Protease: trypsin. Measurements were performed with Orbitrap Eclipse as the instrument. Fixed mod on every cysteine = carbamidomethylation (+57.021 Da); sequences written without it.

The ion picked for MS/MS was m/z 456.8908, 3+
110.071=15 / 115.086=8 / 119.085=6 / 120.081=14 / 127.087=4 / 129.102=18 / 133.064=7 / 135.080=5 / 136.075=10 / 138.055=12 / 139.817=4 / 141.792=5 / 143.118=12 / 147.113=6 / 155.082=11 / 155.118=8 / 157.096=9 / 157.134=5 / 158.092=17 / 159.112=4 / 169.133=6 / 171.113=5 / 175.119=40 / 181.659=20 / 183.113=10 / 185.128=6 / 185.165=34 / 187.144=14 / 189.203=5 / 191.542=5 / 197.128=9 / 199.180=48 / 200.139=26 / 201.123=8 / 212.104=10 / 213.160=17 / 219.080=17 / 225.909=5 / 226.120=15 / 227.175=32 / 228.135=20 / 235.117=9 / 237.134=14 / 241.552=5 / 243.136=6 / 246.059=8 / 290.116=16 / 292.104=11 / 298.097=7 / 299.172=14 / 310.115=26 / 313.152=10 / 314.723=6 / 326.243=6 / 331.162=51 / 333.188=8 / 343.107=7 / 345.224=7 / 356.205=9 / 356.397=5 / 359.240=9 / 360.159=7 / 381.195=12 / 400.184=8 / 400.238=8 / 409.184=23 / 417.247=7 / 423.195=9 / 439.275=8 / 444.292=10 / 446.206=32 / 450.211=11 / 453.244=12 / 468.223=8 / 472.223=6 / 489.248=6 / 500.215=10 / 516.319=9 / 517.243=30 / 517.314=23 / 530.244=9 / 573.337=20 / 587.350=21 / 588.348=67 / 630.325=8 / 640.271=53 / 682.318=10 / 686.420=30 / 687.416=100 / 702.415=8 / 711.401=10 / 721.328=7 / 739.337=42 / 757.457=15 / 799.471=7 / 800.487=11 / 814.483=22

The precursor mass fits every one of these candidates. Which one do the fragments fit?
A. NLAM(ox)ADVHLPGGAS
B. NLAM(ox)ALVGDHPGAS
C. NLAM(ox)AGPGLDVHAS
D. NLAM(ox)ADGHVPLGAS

Option B: NLAM(ox)ALVGDHPGAS.

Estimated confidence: firm
Assigned peaks: 331.162 -> y4; 468.223 -> y5; 640.271 -> y7; 739.337 -> y8; 228.135 -> b2; 299.172 -> b3; 446.206 -> b4; 517.243 -> b5; 630.325 -> b6; 313.152 -> y4-H2O; 450.211 -> y5-H2O; 721.328 -> y8-H2O; 453.244 -> b5-CH4SO; 500.215 -> b5-NH3; 200.139 -> a2; 489.248 -> a5; 226.120 -> int(PGA); 290.116 -> int(AM(ox)A); 310.115 -> int(GDH); 409.184 -> int(VGDH); 110.071 -> immonium H
Another precursor seems to contribute: LLVASALAR (2+, m/z 457.30): 175.119 -> y1; 227.175 -> b2; 326.243 -> b3; 359.240 -> y3; 517.314 -> y5; 588.348 -> y6; 687.416 -> y7